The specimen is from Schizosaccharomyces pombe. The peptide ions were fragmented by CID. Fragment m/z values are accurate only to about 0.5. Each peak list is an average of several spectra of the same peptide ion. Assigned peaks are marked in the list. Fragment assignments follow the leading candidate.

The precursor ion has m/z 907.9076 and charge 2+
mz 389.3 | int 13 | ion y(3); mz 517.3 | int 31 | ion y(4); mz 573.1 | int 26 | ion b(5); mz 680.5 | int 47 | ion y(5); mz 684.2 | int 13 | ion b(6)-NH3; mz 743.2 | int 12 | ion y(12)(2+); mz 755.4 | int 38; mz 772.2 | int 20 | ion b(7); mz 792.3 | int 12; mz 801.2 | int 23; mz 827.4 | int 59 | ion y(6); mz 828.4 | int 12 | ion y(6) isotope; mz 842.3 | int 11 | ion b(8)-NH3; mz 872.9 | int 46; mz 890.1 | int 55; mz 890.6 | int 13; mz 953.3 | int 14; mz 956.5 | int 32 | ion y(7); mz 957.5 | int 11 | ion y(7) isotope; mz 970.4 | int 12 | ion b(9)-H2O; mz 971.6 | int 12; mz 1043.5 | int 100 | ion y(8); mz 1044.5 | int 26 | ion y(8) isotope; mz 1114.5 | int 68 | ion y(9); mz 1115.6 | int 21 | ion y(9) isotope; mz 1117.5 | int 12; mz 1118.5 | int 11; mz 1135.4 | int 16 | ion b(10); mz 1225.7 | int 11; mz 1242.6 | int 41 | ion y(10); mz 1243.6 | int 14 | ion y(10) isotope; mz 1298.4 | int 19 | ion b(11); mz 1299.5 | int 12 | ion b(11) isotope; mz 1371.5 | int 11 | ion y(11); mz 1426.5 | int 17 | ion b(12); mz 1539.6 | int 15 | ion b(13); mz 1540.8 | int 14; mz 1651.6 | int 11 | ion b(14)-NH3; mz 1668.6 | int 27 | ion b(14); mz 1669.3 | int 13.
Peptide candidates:
* DVDNEQASEFYQLEK: 99%
Modified residues: none | Formula: C78H115N19O31 | Calculated mass: 1813.8006 Da | Cleavages seen: 12 of 14 | Species: Schizosaccharomyces pombe | Order not shown by the fragments: D1-D3